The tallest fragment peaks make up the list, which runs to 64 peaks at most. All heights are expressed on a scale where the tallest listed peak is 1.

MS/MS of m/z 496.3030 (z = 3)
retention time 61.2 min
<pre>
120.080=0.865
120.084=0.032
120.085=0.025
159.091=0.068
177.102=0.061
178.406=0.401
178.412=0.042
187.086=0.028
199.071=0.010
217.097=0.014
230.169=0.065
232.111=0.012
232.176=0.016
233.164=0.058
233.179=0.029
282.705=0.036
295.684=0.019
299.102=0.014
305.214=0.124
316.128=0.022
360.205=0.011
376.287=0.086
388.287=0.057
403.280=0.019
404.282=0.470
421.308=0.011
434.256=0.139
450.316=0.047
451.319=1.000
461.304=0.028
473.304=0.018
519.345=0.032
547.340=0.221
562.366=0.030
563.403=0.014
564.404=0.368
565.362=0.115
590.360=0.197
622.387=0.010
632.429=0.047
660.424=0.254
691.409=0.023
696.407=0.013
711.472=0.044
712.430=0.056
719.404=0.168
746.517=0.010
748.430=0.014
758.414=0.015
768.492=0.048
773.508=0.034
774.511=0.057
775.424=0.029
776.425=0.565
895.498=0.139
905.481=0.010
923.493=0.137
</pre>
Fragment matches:
  451.319 y1+
  564.404 y2+
  282.705 y2++
  711.472 y3+
  768.492 y4+
  404.282 b1+
  590.360 b2+
  719.404 b3+
  776.425 b4+
  923.493 b5+
  758.414 b4-H2O+
  905.481 b5-H2O+
  376.287 a1+
  562.366 a2+
  691.409 a3+
  748.430 a4+
  895.498 a5+
  316.128 int. WE
  120.080 immonium F
  159.091 immonium W
  305.214 whole tag
First choice: (+304.21)-VWEGFIK(+304.21) (0.99)
Mods: a TMTpro tag on the N-terminus and a TMTpro tag on K7
Calculated mass: 1485.8841 Da
Bonds covered: 6 of 6
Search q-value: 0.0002
Species: Homo sapiens

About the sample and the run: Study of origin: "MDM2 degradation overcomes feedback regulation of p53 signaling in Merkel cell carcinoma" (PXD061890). Origin (species): Homo sapiens. Proteins were proteolysed with trypsin. Mass spectrometer Orbitrap Fusion Lumos, fragmentation HCD.